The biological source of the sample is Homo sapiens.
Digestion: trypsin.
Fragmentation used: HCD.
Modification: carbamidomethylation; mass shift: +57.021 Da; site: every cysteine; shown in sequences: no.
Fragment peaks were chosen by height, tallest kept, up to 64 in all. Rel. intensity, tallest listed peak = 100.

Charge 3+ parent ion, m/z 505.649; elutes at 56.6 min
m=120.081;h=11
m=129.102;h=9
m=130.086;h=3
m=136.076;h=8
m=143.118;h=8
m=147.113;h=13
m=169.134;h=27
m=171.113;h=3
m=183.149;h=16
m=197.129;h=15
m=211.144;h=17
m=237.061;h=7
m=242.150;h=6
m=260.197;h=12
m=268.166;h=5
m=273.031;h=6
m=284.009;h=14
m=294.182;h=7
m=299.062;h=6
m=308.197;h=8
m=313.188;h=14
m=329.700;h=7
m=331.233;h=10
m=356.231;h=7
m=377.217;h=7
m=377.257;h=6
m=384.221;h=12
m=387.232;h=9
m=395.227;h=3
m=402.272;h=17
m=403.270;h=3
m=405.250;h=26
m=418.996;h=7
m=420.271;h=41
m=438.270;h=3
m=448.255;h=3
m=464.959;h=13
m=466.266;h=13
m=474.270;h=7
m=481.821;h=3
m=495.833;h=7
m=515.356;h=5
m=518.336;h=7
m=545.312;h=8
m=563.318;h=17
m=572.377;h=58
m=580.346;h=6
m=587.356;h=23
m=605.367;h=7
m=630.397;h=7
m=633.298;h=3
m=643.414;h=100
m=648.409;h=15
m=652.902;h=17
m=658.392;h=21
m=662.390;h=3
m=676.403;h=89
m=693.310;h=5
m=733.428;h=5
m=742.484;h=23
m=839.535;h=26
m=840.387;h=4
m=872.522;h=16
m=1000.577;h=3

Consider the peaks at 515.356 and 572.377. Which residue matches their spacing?
That is a gap of 57.021, so it matches glycine (G) (residue mass 57.021).

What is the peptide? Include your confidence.
- LPPPLSAPVAGLAALK, 95%

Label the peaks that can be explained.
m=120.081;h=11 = n/a
m=129.102;h=9 = y1-H2O
m=130.086;h=3 = y1-NH3
m=136.076;h=8 = n/a
m=143.118;h=8 = VA-CO internal
m=147.113;h=13 = y1
m=169.134;h=27 = PV-CO internal
m=171.113;h=3 = VA internal
m=183.149;h=16 = a2
m=197.129;h=15 = PV internal
m=211.144;h=17 = b2
m=237.061;h=7 = n/a
m=242.150;h=6 = AGL internal
m=260.197;h=12 = y2
m=268.166;h=5 = APV internal
m=273.031;h=6 = n/a
m=284.009;h=14 = n/a
m=294.182;h=7 = n/a
m=299.062;h=6 = n/a
m=308.197;h=8 = b3
m=313.188;h=14 = AGLA internal
m=329.700;h=7 = n/a
m=331.233;h=10 = y3
m=356.231;h=7 = n/a
m=377.217;h=7 = n/a
m=377.257;h=6 = a4
m=384.221;h=12 = n/a
m=387.232;h=9 = n/a
m=395.227;h=3 = PPLS internal
m=402.272;h=17 = y4
m=403.270;h=3 = n/a
m=405.250;h=26 = b4
m=418.996;h=7 = n/a
m=420.271;h=41 = y9 2+
m=438.270;h=3 = PVAGL internal
m=448.255;h=3 = n/a
m=464.959;h=13 = n/a
m=466.266;h=13 = PPLSA internal
m=474.270;h=7 = n/a
m=481.821;h=3 = n/a
m=495.833;h=7 = n/a
m=515.356;h=5 = y5
m=518.336;h=7 = b5
m=545.312;h=8 = n/a
m=563.318;h=17 = PPPLSA internal
m=572.377;h=58 = y6
m=580.346;h=6 = n/a
m=587.356;h=23 = b6-H2O
m=605.367;h=7 = b6
m=630.397;h=7 = n/a
m=633.298;h=3 = n/a
m=643.414;h=100 = y7
m=648.409;h=15 = a7
m=652.902;h=17 = y14 2+
m=658.392;h=21 = b7-H2O
m=662.390;h=3 = n/a
m=676.403;h=89 = b7
m=693.310;h=5 = n/a
m=733.428;h=5 = n/a
m=742.484;h=23 = y8
m=839.535;h=26 = y9
m=840.387;h=4 = n/a
m=872.522;h=16 = b9
m=1000.577;h=3 = b11

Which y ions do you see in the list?
y1, y2, y3, y4, y5, y6, y7, y8, y9 and y14.